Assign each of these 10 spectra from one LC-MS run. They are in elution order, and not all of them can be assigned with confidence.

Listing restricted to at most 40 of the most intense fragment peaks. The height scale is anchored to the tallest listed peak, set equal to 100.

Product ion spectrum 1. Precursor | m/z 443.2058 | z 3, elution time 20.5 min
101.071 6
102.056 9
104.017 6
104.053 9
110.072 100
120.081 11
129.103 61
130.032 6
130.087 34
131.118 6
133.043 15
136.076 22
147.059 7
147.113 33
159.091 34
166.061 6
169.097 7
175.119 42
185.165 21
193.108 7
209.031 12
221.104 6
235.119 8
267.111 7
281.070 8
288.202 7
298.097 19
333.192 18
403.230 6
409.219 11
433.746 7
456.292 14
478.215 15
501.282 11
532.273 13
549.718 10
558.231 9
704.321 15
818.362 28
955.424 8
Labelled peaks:
  175.119 y1 +R
  403.230 y3 +ID
  532.273 y4 +E
  704.321 y6 +GD
  818.362 y7 +N
  955.424 y8 +H
  478.215 y8(2+)
  558.231 y9(2+) +C[+57.0215]
  549.718 y9-NH3(2+)
  185.165 a2
  102.056 immonium E
  110.072 immonium H
  133.043 immonium C(cam)
Proposed peptide: VLC[+57.0215]HNGDEIDR
Estimated confidence: confident
Other candidates: -
Mods: carbamidomethylation on C3
Formula: C53H86N18O20S
Mass error: -2.3 ppm
Intensity explained: 43%
Organism: Trichuris suis
Neutral mass: 1326.596 Da
Stretches of unproven order: V1-L2, G6-D7, I9-D10

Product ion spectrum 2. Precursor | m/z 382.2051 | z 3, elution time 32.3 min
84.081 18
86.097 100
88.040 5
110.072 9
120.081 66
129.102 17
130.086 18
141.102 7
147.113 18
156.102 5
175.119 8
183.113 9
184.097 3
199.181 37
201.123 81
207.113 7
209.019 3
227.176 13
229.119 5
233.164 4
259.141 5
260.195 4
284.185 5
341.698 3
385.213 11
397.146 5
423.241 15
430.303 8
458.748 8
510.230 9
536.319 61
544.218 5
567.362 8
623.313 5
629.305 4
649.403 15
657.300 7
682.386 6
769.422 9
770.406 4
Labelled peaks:
  147.113 y1 +K
  260.195 y2 +L
  430.303 y4 +GL
  567.362 y5 +H
  284.185 y5(2+)
  682.386 y6 +D
  341.698 y6(2+)
  769.422 y7 +S
  385.213 y7(2+)
  458.748 y8(2+) +F
  229.119 b2 +DL
  129.102 y1-H2O
  130.086 y1-NH3
  88.040 a1
  201.123 a2
  199.181 int(LL-CO)
  227.176 int(LL)
  397.146 int(SDHG)
  84.081 immonium K-NH3
  86.097 immonium L/I
  110.072 immonium H
  120.081 immonium F
Proposed peptide: DLFSDHGLLK
Estimated confidence: confident
Other candidates: -
Mods: none
Formula: C52H81N13O16
Mass error: +0.9 ppm
Intensity explained: 72%
Organism: Trichuris suis
Neutral mass: 1143.593 Da
Stretches of unproven order: D1-L2, G7-L8

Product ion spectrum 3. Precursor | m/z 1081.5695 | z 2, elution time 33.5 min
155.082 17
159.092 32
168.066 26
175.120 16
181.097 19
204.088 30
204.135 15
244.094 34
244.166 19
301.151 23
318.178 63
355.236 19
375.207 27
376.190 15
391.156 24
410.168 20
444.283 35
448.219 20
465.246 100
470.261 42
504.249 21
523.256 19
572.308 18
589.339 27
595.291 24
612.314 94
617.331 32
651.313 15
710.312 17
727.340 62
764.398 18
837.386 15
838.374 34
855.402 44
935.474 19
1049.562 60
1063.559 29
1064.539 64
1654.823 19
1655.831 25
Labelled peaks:
  444.283 y4
  155.082 b2-CH4SO
  1049.562 p-CH4SO(2+)
Proposed peptide: M[+15.9949]AQMNDRPIIFALSNPTVK
Estimated confidence: possible
Other candidates: TMGTIVVVGC[+57.0215]LFSYFGVRR, unlikely; MAQM[+15.9949]NDRPIIFALSNPTVK, unlikely
Neutral mass: 2161.124 Da

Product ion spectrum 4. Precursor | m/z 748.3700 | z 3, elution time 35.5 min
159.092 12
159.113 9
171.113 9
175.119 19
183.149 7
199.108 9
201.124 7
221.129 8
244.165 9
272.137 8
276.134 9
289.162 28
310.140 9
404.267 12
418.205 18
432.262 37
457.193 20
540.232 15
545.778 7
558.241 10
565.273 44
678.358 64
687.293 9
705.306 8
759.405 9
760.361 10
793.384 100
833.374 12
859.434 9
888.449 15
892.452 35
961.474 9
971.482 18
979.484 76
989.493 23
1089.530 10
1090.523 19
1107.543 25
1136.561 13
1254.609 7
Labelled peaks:
  175.119 y1 +R
  289.162 y2 +N
  418.205 y3 +E
  565.273 y4 +F
  678.358 y5 +L
  793.384 y6 +D
  892.452 y7 +V
  979.484 y8 +S
  1107.543 y9 +Q
  1254.609 y10 +F
  432.262 b4
  759.405 b7 +PTE
  888.449 b8 +E
  989.493 b9 +T
  1136.561 b10 +F
  272.137 y2-NH3
  961.474 y8-H2O
  1089.530 y9-H2O
  1090.523 y9-NH3
  971.482 b9-H2O
  404.267 a4
  171.113 int(PT-CO)
  199.108 int(PT)
  276.134 int(FQ)
  457.193 int(PTEE)
  558.241 int(PTEET)
  705.306 int(PTEETF)
Proposed peptide: KFGVPTEETFQSVDLFENR
Estimated confidence: confident
Other candidates: -
Mods: none
Formula: C101H151N25O33
Mass error: -1.1 ppm
Intensity explained: 84%
Organism: Trichuris suis
Neutral mass: 2242.088 Da
Stretches of unproven order: K1-V4, P5-E7

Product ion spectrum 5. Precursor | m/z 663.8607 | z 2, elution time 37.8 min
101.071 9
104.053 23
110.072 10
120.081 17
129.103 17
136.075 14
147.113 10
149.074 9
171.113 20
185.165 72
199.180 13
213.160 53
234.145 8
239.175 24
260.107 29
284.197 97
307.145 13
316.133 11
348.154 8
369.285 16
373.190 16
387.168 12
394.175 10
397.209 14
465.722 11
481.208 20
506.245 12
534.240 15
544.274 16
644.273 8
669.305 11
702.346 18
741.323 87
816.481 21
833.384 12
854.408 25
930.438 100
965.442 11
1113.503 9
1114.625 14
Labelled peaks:
  147.113 y1 +K
  234.145 y2 +S
  397.209 y3 +Y
  544.274 y4 +F
  702.346 y6 +SA
  833.384 y7 +M
  930.438 y8 +P
  465.722 y8(2+)
  171.113 b2 +LG
  284.197 b3 +L
  129.103 y1-H2O
  316.133 int(PMS)
  387.168 int(PMSA)
  534.240 int(PMSAF)
  104.053 immonium M
  120.081 immonium F
  136.075 immonium Y
Proposed peptide: LGLIPMSAFYSK
Estimated confidence: confident
Other candidates: -
Mods: none
Formula: C63H99N13O16S
Mass error: +1.1 ppm
Intensity explained: 45%
Neutral mass: 1325.707 Da
Stretches of unproven order: L1-G2, S7-A8
Likely interfering peptide: VLMQLPYSSC[+57.0215]K/2 at m/z 663.33, with b2 213.160, y2 307.145, y3 394.175, y4 481.208, y5 644.273, y6 741.323, y7 854.408, y9 1113.503

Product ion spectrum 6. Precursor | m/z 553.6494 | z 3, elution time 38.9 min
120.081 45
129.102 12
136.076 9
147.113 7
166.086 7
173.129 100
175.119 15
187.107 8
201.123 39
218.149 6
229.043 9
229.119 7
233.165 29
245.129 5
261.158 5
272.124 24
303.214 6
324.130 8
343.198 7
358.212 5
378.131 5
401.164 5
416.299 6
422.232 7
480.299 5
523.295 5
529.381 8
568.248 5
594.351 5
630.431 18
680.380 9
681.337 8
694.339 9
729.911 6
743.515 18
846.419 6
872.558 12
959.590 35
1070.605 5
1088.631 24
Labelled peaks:
  175.119 y1 +R
  303.214 y2 +K
  416.299 y3 +L
  529.381 y4 +L
  630.431 y5 +T
  743.515 y6 +L
  872.558 y7 +E
  959.590 y8 +S
  480.299 y8(2+)
  1088.631 y9 +E
  594.351 y10(2+) +V
  680.380 y12(2+) +GD
  729.911 y13(2+) +V
  201.123 b2 +SL
  173.129 a2
  229.119 int(VE)
  272.124 int(VGD)
  401.164 int(GDVE)
Proposed peptide: SLVGDVESELTLLKR
Estimated confidence: confident
Other candidates: -
Mods: none
Formula: C72H127N19O25
Mass error: +0.8 ppm
Intensity explained: 62%
Organism: Trichuris suis
Neutral mass: 1657.926 Da
Stretches of unproven order: S1-L2, G4-D5

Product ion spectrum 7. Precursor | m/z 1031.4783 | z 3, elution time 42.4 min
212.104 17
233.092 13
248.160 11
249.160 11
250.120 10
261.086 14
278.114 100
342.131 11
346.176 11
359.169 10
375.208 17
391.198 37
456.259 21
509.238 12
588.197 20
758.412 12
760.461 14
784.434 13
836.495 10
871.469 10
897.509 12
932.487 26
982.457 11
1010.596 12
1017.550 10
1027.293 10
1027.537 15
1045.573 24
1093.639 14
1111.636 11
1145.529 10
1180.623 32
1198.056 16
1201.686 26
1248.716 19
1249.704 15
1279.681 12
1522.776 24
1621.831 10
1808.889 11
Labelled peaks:
  248.160 y2 +TK
  760.461 y7
  1017.550 y9 +EQ
  1180.623 y10 +Y
  1279.681 y11 +V
  1522.776 y13 +DQ
  1621.831 y14 +V
  1198.056 y20(2+)
  278.114 b2 +YN
  391.198 b3 +L
  261.086 b2-NH3
  250.120 a2
  342.131 int(PDE)
  588.197 int(PDEMD)
Proposed peptide: YNLYGSPDEMDWVDQVYEQGKDVLTK
Estimated confidence: probable
Other candidates: -
Mods: none
Formula: C138H202N32O47S
Mass error: +0.3 ppm
Intensity explained: 46%
Organism: Trichuris suis
Neutral mass: 3091.413 Da
Stretches of unproven order: Y1-N2, Y4-S6, P7-W12, D14-Q15, E18-Q19, G20-L24, T25-K26

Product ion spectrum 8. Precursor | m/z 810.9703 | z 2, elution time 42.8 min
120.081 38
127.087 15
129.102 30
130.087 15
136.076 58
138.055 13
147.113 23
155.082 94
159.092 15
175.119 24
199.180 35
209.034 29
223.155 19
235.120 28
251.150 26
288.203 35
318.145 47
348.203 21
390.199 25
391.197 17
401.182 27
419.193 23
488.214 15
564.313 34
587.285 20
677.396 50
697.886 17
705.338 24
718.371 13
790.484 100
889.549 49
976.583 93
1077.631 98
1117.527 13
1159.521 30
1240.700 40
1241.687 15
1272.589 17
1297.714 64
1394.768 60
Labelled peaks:
  175.119 y1 +R
  288.203 y2 +L
  564.313 y4 +FE
  677.396 y5 +I
  790.484 y6 +I
  889.549 y7 +V
  976.583 y8 +S
  1077.631 y9 +T
  1240.700 y10 +Y
  1297.714 y11 +G
  1394.768 y12 +P
  697.886 y12(2+)
  199.180 a2
  127.087 int(PG-CO)
  155.082 int(PG)
  318.145 int(PGY)
  390.199 int(IFE)
  419.193 int(PGYT)
  120.081 immonium F
  136.076 immonium Y
Proposed peptide: LLPGYTSVIIFELR
Estimated confidence: confident
Other candidates: -
Mods: none
Formula: C78H125N17O20
Mass error: -1.6 ppm
Intensity explained: 71%
Neutral mass: 1619.926 Da
Stretches of unproven order: F11-E12

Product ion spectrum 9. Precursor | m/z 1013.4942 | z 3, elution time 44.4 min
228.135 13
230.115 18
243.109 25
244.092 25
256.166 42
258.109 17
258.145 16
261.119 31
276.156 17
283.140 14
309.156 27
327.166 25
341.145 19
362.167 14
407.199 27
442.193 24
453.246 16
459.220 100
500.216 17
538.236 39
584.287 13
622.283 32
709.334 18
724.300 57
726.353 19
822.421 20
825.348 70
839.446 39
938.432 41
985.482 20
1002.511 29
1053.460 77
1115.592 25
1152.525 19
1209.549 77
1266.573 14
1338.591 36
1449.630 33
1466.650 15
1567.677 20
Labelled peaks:
  276.156 y2 +EK
  407.199 y3 +M
  538.236 y4 +M
  724.300 y6 +GE
  825.348 y7 +T
  938.432 y8 +I
  1053.460 y9 +D
  1152.525 y10 +V
  1209.549 y11 +G
  1338.591 y12 +E
  1466.650 y13 +Q
  256.166 b3 +AAL
  726.353 b8
  839.446 b9 +I
  1002.511 b10 +Y
  1115.592 b11 +I
  258.145 y2-H2O
  1449.630 y13-NH3
  709.334 b8-NH3
  822.421 b9-NH3
  985.482 b10-NH3
  228.135 int(NI)
  230.115 int(QE-CO)
  258.109 int(QE)
  283.140 int(PAN)
Proposed peptide: AALMGPANIYIVDGSVQEGVDITGEMMEK
Estimated confidence: confident
Other candidates: -
Mods: none
Formula: C130H212N32O45S3
Mass error: +5.3 ppm
Intensity explained: 67%
Organism: Trichuris suis
Neutral mass: 3037.461 Da
Stretches of unproven order: A1-L3, M4-N8, V12-V16, G24-E25, E28-K29

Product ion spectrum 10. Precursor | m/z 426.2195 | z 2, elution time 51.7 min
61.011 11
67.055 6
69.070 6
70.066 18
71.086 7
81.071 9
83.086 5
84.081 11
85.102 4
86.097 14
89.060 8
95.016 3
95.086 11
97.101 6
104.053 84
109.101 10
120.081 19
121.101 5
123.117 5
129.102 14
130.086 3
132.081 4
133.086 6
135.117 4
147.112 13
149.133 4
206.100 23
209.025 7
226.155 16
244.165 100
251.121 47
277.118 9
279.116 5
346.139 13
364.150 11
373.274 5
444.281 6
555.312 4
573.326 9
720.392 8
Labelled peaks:
  147.112 y1 +K
  244.165 y2 +P
  444.281 y4 +SI
  573.326 y5 +E
  720.392 y6 +F
  279.116 b2 +MF
  129.102 y1-H2O
  130.086 y1-NH3
  226.155 y2-H2O
  555.312 y5-H2O
  251.121 a2
  277.118 int(FE)
  346.139 int(FES-H2O)
  364.150 int(FES)
  70.066 immonium P
  84.081 immonium K-NH3
  86.097 immonium L/I
  104.053 immonium M
  120.081 immonium F
Proposed peptide: MFESIPK
Estimated confidence: confident
Other candidates: -
Mods: none
Formula: C39H62N8O11S
Mass error: -1.7 ppm
Intensity explained: 73%
Neutral mass: 850.424 Da
Stretches of unproven order: S4-I5

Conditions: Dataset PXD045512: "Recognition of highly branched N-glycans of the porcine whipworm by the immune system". In terms of species, the sample is from Trichuris suis. Digestion: trypsin. Measurements were performed with Q Exactive as the instrument.